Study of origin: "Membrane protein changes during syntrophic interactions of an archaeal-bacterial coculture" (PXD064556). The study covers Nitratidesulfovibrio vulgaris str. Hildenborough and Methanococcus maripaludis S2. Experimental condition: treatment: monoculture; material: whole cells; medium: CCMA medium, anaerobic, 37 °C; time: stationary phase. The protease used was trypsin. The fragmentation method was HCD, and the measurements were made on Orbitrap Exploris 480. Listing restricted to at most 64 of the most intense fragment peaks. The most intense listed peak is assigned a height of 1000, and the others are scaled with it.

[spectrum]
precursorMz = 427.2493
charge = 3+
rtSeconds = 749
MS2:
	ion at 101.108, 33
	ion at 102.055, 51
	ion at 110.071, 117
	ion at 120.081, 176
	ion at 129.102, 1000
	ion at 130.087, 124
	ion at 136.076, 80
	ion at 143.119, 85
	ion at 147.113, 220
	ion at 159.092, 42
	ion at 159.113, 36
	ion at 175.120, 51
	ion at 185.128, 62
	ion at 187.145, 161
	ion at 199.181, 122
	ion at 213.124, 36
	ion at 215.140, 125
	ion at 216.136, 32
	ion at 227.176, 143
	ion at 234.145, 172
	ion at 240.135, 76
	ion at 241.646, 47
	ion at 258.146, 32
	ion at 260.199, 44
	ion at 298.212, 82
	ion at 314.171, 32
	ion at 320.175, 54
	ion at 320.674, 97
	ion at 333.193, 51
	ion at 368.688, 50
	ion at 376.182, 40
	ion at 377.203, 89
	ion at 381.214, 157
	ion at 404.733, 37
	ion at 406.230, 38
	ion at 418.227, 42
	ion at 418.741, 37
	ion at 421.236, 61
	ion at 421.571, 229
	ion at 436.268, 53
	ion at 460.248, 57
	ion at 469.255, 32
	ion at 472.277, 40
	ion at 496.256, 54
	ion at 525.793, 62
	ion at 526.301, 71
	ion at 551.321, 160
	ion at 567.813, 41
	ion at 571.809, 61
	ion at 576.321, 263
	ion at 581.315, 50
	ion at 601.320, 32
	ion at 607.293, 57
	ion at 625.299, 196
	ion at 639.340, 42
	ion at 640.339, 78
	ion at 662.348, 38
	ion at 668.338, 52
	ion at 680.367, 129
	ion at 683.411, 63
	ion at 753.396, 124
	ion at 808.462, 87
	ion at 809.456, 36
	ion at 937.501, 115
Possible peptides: {"KTLEKEGIFSK": "secure"}
Modifications: none
Theoretical neutral mass: 1278.7184 Da
Error: +6.0 ppm
Intensity explained: 53%
Bond coverage: 9 of 10
Protein match: Helix-turn-helix type 11 domain-containing protein (ehaT, Q6LX85)
Neutral mass: 1278.726 Da
Annotated peaks: y1 +K = 147.113, y2 +S = 234.145, y3 +F = 381.214, y5 +GI = 551.321, y6 +E = 680.367, y7 +K = 808.462, y7^2+ = 404.733, y8 +E = 937.501, y8^2+ = 469.255, y9^2+ +L = 525.793, y10^2+ +T = 576.321, b4 = 472.277, y1-H2O = 129.102, y1-NH3 = 130.087, y2-H2O = 216.136, y6-H2O = 662.348, y8-H2O^2+ = 460.248, y10-NH3^2+ = 567.813, b2-NH3 = 213.124, a1 = 101.108, precursor-NH3^3+ = 421.571, imm. E = 102.055, imm. F = 120.081